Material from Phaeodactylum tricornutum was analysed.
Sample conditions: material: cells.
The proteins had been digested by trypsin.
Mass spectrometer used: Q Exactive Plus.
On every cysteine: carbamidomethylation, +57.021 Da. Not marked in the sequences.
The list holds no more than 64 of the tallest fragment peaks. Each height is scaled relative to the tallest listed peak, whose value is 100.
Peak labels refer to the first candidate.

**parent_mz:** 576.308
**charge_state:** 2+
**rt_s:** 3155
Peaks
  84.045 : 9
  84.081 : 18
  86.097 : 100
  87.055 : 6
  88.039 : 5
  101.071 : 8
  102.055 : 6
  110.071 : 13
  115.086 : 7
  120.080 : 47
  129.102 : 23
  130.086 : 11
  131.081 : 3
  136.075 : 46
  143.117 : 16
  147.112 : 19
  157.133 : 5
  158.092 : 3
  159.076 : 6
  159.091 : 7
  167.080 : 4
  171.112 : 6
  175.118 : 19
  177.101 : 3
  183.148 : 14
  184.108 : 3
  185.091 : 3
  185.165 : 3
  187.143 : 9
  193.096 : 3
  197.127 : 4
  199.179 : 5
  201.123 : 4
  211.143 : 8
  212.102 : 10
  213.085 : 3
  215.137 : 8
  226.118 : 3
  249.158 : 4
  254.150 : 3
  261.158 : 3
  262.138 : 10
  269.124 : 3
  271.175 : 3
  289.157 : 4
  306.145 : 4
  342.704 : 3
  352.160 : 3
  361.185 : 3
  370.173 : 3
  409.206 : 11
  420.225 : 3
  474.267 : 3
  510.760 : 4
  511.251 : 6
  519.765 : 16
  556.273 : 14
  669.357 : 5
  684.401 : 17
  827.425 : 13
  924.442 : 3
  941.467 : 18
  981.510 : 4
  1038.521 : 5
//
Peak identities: y1 +K (147.112); y2 +D (262.138); y3 +F (409.206); y4 +F (556.273); y5 +I (669.357); y7 +GT (827.425); y8 +N (941.467); y9 +P (1038.521); y9++ (519.765); b2 +LP (211.143); y1-H2O (129.102); y1-NH3 (130.086); y8-NH3 (924.442); y9-H2O++ (510.760); y9-NH3++ (511.251); a2 (183.148); internal GT-CO (131.081); internal GT (159.076); internal PN-CO (184.108); internal TI-CO (187.143); internal TI-H2O (197.127); internal PN (212.102); internal TI (215.137); internal IF (261.158); internal PNG (269.124); internal PNGT (370.173); immonium K-NH3 (84.081); immonium L/I (86.097); immonium N (87.055); immonium D (88.039); immonium F (120.080)
Candidate: LPNGTIFFDK
Estimated probability: 0.99
PTMs: none; Cleavages seen: 8 of 9; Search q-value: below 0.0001; Measured neutral mass: 1150.601 Da; Order not shown by the fragments: G4-T5